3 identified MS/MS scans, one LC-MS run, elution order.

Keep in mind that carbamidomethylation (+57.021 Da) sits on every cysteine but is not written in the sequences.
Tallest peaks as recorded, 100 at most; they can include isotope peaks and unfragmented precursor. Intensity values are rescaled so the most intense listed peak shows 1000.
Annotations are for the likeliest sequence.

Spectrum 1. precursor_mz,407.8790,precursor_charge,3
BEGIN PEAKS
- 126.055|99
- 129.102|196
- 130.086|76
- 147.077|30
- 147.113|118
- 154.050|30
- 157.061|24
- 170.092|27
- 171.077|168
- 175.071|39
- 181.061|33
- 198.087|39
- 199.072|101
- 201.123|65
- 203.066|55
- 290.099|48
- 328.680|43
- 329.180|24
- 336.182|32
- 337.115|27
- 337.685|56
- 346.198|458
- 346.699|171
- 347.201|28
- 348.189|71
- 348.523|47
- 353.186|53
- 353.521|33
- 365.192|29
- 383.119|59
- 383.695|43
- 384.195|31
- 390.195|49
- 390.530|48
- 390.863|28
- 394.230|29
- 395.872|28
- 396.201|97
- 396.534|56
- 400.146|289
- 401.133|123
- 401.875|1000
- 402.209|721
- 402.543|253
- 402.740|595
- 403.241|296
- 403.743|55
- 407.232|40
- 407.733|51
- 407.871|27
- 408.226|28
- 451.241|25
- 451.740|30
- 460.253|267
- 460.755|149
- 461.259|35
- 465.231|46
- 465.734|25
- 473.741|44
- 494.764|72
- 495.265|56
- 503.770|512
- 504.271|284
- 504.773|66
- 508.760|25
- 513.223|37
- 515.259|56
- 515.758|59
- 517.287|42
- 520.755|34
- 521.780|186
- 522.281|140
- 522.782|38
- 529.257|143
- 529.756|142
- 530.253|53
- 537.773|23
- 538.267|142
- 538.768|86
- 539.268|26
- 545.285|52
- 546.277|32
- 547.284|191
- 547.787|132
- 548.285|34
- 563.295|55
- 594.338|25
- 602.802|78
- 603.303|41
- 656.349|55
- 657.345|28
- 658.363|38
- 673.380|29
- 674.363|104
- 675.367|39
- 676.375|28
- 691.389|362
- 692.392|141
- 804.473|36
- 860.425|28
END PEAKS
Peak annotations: 147.113 y1 +K, 594.338 y4 +RYQ, 691.389 y5 +P, 346.198 y5²⁺, 804.473 y6 +L, 402.740 y6²⁺, 460.253 y7²⁺ +D, 503.770 y8²⁺ +S, 336.182 y8³⁺, 547.284 y9²⁺ +S, 365.192 y9³⁺, 538.267 b9²⁺, 129.102 y1-H2O, 130.086 y1-NH3, 674.363 y5-NH3, 337.685 y5-NH3²⁺, 394.230 y6-NH3²⁺, 451.740 y7-NH3²⁺, 494.764 y8-H2O²⁺, 198.087 b2-H2O, 199.072 b2-NH3, 400.146 b4-H2O, 401.133 b4-NH3, 383.695 b7-H2O²⁺, 465.231 b8-H2O²⁺, 529.257 b9-H2O²⁺, 401.875 precursor-H2O³⁺, 147.077 int(SS-CO), 157.061 int(SS-H2O), 175.071 int(SS), 203.066 int(SD), 290.099 int(SSD), 545.285 int(PRYQ), 346.699 y5²⁺ M+1, 347.201 y5²⁺ M+2, 384.195 b7-H2O²⁺ M+1, 402.209 precursor-H2O³⁺ M+1, 402.543 precursor-H2O³⁺ M+2, 403.241 y6²⁺ M+1, 403.743 y6²⁺ M+2, 460.755 y7²⁺ M+1, 461.259 y7²⁺ M+2, 465.734 b8-H2O²⁺ M+1, 495.265 y8-H2O²⁺ M+1, 504.271 y8²⁺ M+1, 504.773 y8²⁺ M+2, 529.756 b9-H2O²⁺ M+1, 530.253 b9-H2O²⁺ M+2, 538.768 b9²⁺ M+1, 539.268 b9²⁺ M+2, 547.787 y9²⁺ M+1, 548.285 y9²⁺ M+2, 675.367 y5-NH3 M+1, 676.375 y5-NH3 M+2, 692.392 y5 M+1
Top hit: QSSDLPRYQK
Match confidence: very strong, 99%
Could also be: none close

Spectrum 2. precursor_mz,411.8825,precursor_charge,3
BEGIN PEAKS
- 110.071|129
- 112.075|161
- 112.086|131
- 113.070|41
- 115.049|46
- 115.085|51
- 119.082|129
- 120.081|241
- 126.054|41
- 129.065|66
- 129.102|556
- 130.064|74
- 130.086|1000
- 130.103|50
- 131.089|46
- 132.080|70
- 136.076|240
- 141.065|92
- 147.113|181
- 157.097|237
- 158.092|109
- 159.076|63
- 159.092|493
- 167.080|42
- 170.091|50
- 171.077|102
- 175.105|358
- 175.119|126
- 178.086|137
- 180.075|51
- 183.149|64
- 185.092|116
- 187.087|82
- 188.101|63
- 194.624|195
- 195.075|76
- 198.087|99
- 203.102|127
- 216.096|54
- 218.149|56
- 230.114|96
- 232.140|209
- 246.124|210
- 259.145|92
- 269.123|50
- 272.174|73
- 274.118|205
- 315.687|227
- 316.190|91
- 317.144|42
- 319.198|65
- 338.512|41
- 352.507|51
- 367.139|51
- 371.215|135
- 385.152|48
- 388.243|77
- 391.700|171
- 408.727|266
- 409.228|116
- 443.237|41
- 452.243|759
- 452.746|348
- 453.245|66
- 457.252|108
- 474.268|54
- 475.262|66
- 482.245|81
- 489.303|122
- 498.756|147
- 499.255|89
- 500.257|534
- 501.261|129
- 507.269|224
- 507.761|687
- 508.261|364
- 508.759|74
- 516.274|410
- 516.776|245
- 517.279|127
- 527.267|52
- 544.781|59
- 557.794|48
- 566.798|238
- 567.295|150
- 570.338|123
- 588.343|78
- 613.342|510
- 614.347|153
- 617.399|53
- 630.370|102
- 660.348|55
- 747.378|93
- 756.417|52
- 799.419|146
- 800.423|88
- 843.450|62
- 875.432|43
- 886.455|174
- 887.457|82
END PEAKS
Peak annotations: 175.119 y1 +R, 232.140 y2 +G, 388.243 y3 +R, 194.624 y3²⁺, 259.145 y4²⁺ +E, 630.370 y5 +I, 315.687 y5²⁺, 408.727 y6²⁺ +W, 452.243 y7²⁺ +S, 516.274 y8²⁺ +Q, 566.798 y9²⁺ +T, 203.102 b2 +TT, 158.092 y1-NH3, 371.215 y3-NH3, 500.257 y4-NH3, 613.342 y5-NH3, 799.419 y6-NH3, 886.455 y7-NH3, 443.237 y7-H2O²⁺, 507.269 y8-H2O²⁺, 507.761 y8-NH3²⁺, 557.794 y9-H2O²⁺, 185.092 b2-H2O, 175.105 a2, 188.101 int(QS-CO), 198.087 int(QS-H2O), 216.096 int(QS), 230.114 int(TQ), 246.124 int(SW-CO), 274.118 int(SW), 317.144 int(TQS), 112.086 Imm-R-NH3, 159.092 Imm-W, 316.190 y5²⁺ M+1, 409.228 y6²⁺ M+1, 452.746 y7²⁺ M+1, 453.245 y7²⁺ M+2, 501.261 y4-NH3 M+1, 508.261 y8-NH3²⁺ M+1, 508.759 y8-NH3²⁺ M+2, 516.776 y8²⁺ M+1, 517.279 y8²⁺ M+2, 567.295 y9²⁺ M+1, 614.347 y5-NH3 M+1, 800.423 y6-NH3 M+1, 887.457 y7-NH3 M+1
Top hit: TTQSWIERGR
Match confidence: very strong, 99%
Could also be: none close

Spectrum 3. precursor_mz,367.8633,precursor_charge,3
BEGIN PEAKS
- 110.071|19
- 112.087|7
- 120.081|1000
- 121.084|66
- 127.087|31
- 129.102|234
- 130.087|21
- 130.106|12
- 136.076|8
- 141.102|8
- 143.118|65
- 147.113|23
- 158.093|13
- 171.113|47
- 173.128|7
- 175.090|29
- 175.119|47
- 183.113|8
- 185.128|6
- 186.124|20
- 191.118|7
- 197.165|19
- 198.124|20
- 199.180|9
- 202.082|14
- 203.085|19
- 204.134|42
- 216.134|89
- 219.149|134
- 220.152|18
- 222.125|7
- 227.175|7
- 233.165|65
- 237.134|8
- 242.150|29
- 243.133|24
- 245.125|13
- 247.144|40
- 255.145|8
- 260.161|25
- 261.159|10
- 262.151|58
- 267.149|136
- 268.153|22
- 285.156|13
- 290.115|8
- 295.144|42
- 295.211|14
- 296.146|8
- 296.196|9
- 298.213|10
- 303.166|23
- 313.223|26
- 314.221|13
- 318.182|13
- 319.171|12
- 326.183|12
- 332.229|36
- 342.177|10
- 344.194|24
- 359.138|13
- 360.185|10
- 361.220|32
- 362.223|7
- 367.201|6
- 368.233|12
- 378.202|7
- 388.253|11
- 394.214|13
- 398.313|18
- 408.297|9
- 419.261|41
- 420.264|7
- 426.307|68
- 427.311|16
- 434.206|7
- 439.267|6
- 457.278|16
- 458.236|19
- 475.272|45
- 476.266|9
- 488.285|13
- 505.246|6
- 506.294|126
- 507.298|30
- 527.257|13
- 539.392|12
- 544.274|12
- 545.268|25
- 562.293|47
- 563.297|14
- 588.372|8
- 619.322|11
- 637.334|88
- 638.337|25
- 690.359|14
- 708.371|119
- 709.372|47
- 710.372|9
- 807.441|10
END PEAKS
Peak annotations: 147.113 y1 +K, 204.134 y2 +G, 332.229 y3 +K, 419.261 y4 +S, 506.294 y5 +S, 637.334 y6 +M, 319.171 y6²⁺, 708.371 y7 +A, 807.441 y8 +V, 295.144 b2 +FF, 394.214 b3 +V, 129.102 y1-H2O, 130.087 y1-NH3, 186.124 y2-H2O, 314.221 y3-H2O, 488.285 y5-H2O, 619.322 y6-H2O, 690.359 y7-H2O, 267.149 a2, 143.118 int(VA-CO), 171.113 int(VA), 175.090 int(AM-CO), 198.124 int(SK-H2O), 203.085 int(AM), 216.134 int(SK), 219.149 int(FV-CO), 247.144 int(FV), 285.156 int(SSK-H2O), 290.115 int(AMS), 303.166 int(SSK), 318.182 int(FVA), 360.185 int(SSKG), 434.206 int(MSSK), 120.081 Imm-F, 121.084 Imm-F M+1, 130.106 y1-H2O M+1, 220.152 int(FV-CO) M+1, 268.153 a2 M+1, 296.146 b2 M+1, 420.264 y4 M+1, 507.298 y5 M+1, 638.337 y6 M+1, 709.372 y7 M+1, 710.372 y7 M+2
Top hit: FFVAMSSKGK
Match confidence: very strong, 99%
Could also be: none close
Probably mixed in: KALLLSNVSR/3 at m/z 367.56, with 175.119 y1, 262.151 y2, 313.223 b3, 361.220 y3, 426.307 b4, 539.392 b5, 562.293 y5

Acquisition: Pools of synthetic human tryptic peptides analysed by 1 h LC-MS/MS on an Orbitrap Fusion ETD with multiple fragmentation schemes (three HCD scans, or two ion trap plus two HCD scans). Fragmentation by HCD. The sample consists of synthetic peptides.